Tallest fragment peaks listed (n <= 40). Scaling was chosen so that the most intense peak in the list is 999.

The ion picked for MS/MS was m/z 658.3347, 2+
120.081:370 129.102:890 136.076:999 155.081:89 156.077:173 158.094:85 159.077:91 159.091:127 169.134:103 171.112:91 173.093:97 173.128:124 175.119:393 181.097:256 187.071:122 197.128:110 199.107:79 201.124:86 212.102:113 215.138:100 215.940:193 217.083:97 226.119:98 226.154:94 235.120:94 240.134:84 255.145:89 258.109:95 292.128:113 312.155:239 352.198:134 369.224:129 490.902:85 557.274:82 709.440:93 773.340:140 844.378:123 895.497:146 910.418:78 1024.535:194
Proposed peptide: YQEGEIVQPPR
Confidence: firm, 99%
Calculated mass: 1314.6568 Da | Intensity explained: 34% | Backbone bonds with an ion: 5 of 10 | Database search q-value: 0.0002 | Precursor neutral mass: 1314.655 Da | Residues whose order the peaks leave open: Y1-Q2, G4-E5, I6-Q8
Ion assignments:
136.076: immonium Y
175.119: y1
1024.535: y9
895.497: y8
352.198: y3-NH3
369.224: y3
292.128: b2
709.440: y6
255.145: y2-NH3
158.094: y1-NH3

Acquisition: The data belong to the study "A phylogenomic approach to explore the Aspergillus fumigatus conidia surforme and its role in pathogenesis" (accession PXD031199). Experimental condition: material: conidial surface peptides (trypsin shaving); medium: potato dextrose agar. Cleavage enzyme: trypsin. MS instrument: Q Exactive HF.